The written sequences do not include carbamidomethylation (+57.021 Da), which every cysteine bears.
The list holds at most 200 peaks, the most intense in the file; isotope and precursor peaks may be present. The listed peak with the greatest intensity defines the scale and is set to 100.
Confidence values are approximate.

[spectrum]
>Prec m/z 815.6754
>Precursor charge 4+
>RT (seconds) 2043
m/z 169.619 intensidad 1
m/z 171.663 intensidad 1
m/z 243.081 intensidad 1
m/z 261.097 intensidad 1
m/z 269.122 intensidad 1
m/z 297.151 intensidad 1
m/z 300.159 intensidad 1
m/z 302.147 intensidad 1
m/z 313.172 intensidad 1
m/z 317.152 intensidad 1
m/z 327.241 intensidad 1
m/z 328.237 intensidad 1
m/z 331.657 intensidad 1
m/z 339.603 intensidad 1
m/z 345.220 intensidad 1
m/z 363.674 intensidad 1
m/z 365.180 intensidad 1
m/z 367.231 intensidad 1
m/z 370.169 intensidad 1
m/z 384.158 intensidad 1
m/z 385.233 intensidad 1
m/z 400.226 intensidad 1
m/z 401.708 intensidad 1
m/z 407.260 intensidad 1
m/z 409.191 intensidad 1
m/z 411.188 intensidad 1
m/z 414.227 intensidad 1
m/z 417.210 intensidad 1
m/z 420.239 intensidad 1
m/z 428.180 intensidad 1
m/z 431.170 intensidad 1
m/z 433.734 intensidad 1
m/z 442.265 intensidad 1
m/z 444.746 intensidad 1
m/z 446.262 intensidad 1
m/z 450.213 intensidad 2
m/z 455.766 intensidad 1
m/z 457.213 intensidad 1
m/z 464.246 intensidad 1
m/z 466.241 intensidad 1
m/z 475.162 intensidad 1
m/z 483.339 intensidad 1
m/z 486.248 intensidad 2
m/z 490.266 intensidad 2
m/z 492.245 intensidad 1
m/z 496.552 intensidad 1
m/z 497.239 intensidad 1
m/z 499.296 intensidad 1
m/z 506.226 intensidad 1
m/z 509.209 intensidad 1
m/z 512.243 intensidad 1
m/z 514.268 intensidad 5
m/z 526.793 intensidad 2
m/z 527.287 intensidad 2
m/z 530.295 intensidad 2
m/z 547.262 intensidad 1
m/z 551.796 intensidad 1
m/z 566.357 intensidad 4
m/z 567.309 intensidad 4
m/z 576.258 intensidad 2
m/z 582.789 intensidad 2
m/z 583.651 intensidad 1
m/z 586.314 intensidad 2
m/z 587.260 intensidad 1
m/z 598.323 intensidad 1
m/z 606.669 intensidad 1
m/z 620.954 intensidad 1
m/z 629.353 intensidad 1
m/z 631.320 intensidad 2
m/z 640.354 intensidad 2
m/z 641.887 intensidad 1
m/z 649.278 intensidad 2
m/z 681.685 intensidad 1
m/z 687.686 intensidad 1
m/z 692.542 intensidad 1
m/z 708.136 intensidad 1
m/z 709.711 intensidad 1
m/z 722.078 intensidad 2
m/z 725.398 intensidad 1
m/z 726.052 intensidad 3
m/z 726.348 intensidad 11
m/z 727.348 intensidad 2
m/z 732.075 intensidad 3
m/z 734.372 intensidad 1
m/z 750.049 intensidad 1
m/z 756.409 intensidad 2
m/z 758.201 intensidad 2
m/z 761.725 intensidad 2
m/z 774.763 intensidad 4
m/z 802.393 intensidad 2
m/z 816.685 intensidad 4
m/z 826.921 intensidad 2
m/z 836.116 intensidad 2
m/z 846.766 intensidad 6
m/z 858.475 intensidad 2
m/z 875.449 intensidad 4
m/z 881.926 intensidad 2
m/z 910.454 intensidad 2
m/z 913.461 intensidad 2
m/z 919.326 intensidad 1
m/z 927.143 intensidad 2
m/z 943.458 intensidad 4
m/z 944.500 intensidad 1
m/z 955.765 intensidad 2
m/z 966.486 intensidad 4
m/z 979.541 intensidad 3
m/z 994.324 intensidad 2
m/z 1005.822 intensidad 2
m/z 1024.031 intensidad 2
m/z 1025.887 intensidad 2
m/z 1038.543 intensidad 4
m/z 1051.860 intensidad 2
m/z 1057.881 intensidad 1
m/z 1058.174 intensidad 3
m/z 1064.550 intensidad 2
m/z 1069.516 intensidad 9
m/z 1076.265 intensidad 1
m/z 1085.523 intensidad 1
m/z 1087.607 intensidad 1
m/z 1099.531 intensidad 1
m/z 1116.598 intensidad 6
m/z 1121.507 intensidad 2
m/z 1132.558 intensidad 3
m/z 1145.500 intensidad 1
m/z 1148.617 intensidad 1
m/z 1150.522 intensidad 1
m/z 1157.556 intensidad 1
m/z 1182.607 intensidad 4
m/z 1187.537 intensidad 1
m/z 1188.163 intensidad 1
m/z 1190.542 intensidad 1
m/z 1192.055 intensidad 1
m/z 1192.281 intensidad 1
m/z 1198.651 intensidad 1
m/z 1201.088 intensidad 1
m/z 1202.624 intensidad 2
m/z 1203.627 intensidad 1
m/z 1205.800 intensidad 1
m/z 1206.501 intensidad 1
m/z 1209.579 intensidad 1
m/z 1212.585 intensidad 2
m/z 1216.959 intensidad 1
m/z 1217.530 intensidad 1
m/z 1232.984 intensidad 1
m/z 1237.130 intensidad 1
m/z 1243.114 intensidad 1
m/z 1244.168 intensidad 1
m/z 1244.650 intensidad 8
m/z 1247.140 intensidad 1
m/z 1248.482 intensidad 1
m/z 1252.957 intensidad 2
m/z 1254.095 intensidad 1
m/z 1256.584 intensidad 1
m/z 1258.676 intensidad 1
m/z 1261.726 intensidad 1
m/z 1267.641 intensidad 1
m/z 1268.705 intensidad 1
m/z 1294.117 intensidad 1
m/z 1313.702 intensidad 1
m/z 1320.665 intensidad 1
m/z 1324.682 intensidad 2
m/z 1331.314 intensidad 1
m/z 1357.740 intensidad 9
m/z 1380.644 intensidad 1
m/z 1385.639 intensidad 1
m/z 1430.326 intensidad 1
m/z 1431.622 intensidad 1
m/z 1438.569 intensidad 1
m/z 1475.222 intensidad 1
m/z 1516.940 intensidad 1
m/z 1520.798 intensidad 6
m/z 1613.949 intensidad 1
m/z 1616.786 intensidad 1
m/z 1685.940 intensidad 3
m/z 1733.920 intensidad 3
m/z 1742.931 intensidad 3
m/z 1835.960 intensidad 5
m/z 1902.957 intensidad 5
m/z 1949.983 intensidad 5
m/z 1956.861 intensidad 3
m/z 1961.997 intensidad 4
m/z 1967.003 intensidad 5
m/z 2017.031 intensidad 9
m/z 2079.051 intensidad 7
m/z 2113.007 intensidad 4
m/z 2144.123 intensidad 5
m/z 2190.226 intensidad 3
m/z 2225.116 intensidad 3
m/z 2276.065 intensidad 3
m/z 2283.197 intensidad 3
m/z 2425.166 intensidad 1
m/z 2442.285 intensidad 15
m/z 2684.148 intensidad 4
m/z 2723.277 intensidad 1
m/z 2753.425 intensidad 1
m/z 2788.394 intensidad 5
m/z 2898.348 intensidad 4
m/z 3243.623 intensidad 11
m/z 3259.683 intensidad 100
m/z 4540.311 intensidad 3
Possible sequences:
#1 M(ox)PPRVPTAIHQLYLDSNKIETIPN(deam)GYFK - 45%
#2 MP(ox)PRVPTAIHQLYLDSNKIETIPN(deam)GYFK - 15%
#3 MPP(ox)RVPTAIHQLYLDSNKIETIPN(deam)GYFK - 15%
#4 MPPRVP(ox)TAIHQLYLDSNKIETIPN(deam)GYFK - 15%
The doubt is over which residue is modified.
Organism: Homo sapiens | Precursor neutral mass: 3258.672 Da
Annotation, taking the likeliest candidate:
mz,ion
363.674,y6^2
433.734,b8^2
490.266,b9^2
497.239,y4-17
514.268,y4
582.789,y10-18^2
583.651,b15^3
726.348,y6
727.348,y6 13C
943.458,y16-17^2
966.486,b17-18^2
979.541,b9
1038.543,b27^3
1069.516,y9
1116.598,b10
1132.558,y19-17^2
1182.607,y10
1202.624,b21-17^2
1244.650,b11
1258.676,b22-18^2
1357.740,b12
1475.222,b26-17^2
1520.798,b13
1835.960,b16
1902.957,y16
1949.983,b17
2144.123,y18
3259.683,precursor

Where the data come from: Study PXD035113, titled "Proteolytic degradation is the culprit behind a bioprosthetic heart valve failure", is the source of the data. Sample: Homo sapiens. Digestion of the proteins employed trypsin. Recorded on maXis.